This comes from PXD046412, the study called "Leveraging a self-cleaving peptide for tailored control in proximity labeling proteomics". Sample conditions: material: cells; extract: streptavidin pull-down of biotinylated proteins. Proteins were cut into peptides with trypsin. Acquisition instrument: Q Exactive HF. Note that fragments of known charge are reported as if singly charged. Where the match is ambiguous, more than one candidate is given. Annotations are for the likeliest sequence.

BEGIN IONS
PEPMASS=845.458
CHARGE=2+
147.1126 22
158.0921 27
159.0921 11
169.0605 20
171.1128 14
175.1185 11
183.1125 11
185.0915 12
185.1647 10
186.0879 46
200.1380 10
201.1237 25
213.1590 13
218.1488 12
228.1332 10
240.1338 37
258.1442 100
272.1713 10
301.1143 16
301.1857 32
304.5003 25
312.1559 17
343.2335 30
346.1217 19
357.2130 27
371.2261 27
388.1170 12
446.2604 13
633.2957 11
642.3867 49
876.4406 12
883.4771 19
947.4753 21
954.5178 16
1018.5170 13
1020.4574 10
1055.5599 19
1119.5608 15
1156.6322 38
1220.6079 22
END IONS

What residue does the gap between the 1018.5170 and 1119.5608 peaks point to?
Observed difference: 101.0438. Matching residue: threonine (T). Residue mass: 101.0477.

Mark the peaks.
147.1126 y1, 171.1128 int(GL), 183.1125 b2-H2O, 185.1647 int(LV-CO), 200.1380 y2-H2O, 201.1237 b2, 213.1590 int(LV), 218.1488 y2, 240.1338 b3-H2O, 258.1442 b3, 312.1559 int(PVD), 343.2335 a4, 357.2130 int(SGLV), 371.2261 b4, 446.2604 y4, 642.3867 y6, 876.4406 y8, 883.4771 b10-H2O, 947.4753 y9, 954.5178 y10-CH4SO, 1018.5170 y10, 1055.5599 y11-CH4SO, 1119.5608 y11, 1220.6079 y12

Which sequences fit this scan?
ISGLVTTAASM[+15.9949]PVDIAK 0.99

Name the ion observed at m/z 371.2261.
m/z 371.2261 is due to b4, that is, the first 4 residues (ISGL), charge 1+.

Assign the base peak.
The m/z 258.1442 peak is b3, meaning the first 3 residues (ISG), charge 1+.

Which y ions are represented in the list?
y1, y2, y4, y6, y8, y9, y10, y11 and y12.

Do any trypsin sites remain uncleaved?
Missed sites: 0.